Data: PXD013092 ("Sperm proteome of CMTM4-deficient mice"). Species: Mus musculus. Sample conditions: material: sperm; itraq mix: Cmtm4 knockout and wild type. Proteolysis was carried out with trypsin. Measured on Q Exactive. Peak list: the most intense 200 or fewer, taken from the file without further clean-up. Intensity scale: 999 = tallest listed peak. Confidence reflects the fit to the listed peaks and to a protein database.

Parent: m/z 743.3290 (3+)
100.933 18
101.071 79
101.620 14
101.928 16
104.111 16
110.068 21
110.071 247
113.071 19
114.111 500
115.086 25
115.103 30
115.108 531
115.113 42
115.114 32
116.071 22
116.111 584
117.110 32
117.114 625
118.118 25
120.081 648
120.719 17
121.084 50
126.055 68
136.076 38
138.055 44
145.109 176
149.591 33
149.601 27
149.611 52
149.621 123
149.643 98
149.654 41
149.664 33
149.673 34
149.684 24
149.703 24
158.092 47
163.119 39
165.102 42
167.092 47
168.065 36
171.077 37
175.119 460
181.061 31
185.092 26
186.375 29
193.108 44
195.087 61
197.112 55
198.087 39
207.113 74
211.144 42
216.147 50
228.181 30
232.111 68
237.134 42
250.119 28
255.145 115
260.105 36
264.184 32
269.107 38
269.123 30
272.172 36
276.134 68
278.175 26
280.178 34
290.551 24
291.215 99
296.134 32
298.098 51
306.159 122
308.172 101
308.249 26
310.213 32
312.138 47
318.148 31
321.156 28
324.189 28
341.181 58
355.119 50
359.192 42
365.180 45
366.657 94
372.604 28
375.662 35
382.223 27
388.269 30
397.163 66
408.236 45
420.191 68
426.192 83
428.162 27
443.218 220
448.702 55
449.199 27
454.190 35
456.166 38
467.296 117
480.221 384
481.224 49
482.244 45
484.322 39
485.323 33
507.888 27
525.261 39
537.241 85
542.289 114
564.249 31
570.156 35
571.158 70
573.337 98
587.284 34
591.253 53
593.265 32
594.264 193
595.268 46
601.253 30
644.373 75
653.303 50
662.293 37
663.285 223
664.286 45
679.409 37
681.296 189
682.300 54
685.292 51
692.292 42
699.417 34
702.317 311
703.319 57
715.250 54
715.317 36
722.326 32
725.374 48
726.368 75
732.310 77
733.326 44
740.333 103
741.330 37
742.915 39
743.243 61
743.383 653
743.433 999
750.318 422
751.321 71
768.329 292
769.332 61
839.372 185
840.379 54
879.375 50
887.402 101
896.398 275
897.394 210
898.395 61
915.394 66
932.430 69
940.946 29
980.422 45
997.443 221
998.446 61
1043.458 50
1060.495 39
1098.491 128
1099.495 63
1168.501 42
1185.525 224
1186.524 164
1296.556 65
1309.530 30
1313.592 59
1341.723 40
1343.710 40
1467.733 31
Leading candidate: [+144.1021]-YGDGGSSFQSTTGHC[+57.0215]VHMR
Confidence in the match: 0.99
Modified residues: an iTRAQ 4-plex tag on the N-terminus and carbamidomethylation on C15
Calculated mass: 2226.9657 Da
Share of listed intensity explained: 65%
Bonds covered: 17 of 18
Source protein: Heterogeneous nuclear ribonucleoprotein H2 (Hnrnph2, P70333)
Position in protein: 276-294
Measured neutral mass: 2226.965 Da
Assignments:
immonium Q	101.07
immonium H	110.07
tag reporter	114.11
tag reporter	115.10
tag reporter	115.11
tag reporter	115.11
tag reporter	115.11
tag reporter	116.11
tag reporter	117.11
tag reporter	117.11
tag reporter isotope	118.12
immonium F	120.08
immonium F isotope	121.08
immonium Y	136.08
whole tag	145.11
y1-NH3	158.09
GH-CO internal	167.09
y1	175.12
GH internal	195.09
C[+57.0215]V-CO internal	232.11
VH internal	237.13
C[+57.0215]V internal	260.11
HM internal	269.11
FQ internal	276.13
a1	280.18
TGH internal	296.13
HC[+57.0215] internal	298.10
y2	306.16
b1	308.17
GHC[+57.0215] internal	355.12
HC[+57.0215]V internal	397.16
y6++	420.19
y3-NH3	426.19
y3	443.22
y7++	448.70
GHC[+57.0215]V internal	454.19
TGHC[+57.0215] internal	456.17
b3	480.22
b3 isotope	481.22
y4-NH3	525.26
b4	537.24
y4	542.29
y10++	593.27
b5	594.26
b5 isotope	595.27
a6	653.30
b6-H2O	663.29
b6-H2O isotope	664.29
b6	681.30
b6 isotope	682.30
y5-NH3	685.29
y5	702.32
y5 isotope	703.32
a7	740.33
a7 isotope	741.33
b7-H2O	750.32
b7-H2O isotope	751.32
b7	768.33
b7 isotope	769.33
y6	839.37
y6 isotope	840.38
y7-NH3	879.38
a8	887.40
y7	896.40
y7 isotope	897.39
y7 2nd isotope	898.40
b8	915.39
y8-NH3	980.42
y8	997.44
y8 isotope	998.45
b9	1043.46
y9	1098.49
y9 isotope	1099.50
y10-NH3	1168.50
y10	1185.53
y10 isotope	1186.52
y11-NH3	1296.56
y11	1313.59